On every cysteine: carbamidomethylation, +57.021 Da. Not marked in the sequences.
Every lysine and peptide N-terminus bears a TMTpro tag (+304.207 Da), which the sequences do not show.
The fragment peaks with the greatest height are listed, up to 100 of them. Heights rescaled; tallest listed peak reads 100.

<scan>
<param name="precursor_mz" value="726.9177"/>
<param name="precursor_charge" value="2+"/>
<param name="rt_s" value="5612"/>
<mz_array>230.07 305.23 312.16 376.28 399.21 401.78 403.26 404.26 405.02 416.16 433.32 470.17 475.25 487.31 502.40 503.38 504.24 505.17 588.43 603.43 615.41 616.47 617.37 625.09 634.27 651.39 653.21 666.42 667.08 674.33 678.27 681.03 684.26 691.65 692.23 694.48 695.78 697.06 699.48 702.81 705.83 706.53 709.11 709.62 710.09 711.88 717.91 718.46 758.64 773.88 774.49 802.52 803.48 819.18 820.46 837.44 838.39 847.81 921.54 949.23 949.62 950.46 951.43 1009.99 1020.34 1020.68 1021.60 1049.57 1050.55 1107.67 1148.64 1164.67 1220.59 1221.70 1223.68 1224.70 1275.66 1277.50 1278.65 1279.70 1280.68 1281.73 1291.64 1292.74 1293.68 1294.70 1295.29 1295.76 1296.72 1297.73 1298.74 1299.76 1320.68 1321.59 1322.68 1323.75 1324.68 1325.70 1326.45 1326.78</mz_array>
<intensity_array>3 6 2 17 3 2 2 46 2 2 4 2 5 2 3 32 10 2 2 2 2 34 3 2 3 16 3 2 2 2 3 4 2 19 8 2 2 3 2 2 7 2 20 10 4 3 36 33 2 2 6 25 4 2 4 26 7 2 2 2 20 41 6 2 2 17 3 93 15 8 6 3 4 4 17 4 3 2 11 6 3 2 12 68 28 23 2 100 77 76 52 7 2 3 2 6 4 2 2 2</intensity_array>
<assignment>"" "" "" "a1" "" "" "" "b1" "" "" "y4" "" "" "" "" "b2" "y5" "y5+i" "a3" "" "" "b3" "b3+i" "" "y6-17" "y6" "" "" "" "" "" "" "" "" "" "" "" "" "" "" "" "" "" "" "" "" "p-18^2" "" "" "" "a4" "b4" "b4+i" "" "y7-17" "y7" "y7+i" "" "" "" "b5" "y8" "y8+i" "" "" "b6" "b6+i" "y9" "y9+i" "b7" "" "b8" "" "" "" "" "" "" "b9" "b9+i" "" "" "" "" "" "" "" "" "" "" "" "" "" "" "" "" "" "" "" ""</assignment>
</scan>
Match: VVLWFASGNR [firm]
Calculated monoisotopic mass: 1451.8210 Da
Explained intensity: 41%
From protein: Putative cytochrome P450 hydroxylase (KY5_2597, A0A291Q7Z9)
Position in protein: 333-342
Taxon: Streptomyces formicae
Measured neutral mass: 1451.821 Da

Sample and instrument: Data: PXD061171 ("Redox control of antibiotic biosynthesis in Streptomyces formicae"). The sample analysed here came from Streptomyces formicae. Sample details: material: whole-cell biomass; medium: SFM agar; time: 5 days growth. Digestion protease: trypsin. MS/MS on Orbitrap Eclipse, fragmentation by CID. Fragments were measured at unit resolution, so match them within 0.5 m/z.